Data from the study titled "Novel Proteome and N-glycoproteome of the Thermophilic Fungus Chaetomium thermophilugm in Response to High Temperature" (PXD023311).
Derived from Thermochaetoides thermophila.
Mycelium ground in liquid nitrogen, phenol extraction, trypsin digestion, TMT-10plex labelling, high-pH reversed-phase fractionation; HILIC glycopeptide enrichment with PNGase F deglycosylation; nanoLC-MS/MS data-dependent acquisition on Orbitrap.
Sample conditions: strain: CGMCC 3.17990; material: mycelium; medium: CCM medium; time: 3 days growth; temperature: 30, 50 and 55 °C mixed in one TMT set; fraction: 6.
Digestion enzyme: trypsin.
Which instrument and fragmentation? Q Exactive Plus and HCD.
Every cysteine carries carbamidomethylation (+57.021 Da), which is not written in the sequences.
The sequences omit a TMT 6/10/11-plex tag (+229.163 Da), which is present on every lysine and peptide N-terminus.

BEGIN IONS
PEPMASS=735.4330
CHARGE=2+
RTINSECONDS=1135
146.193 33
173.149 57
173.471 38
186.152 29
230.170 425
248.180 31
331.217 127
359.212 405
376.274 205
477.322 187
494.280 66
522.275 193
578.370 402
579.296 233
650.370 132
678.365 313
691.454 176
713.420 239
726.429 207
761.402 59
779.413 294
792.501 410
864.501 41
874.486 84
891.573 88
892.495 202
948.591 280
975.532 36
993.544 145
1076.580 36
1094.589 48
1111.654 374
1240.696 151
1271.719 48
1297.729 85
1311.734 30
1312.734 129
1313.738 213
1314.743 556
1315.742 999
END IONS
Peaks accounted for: intact tag 230.170, a1 331.217, b1 359.212, y1 376.274, y2 477.322, a2 494.280, b2 522.275, y3 578.370, b3 579.296, a4 650.370, b4 678.365, y4 691.454, precursor-H2O++ 726.429, b5-H2O 761.402, b5 779.413, y5 792.501, a6 864.501, b6-H2O 874.486, y6 891.573, b6 892.495, y7 948.591, b7-H2O 975.532, b7 993.544, b8-H2O 1076.580, b8 1094.589, y8 1111.654
Ranked matches: {"EYGVTITTK": 0.99}
Mods: only the fixed ones
Precursor mass error: -1.9 ppm
Species: Chaetomium thermophilum
Precursor neutral mass: 1468.851 Da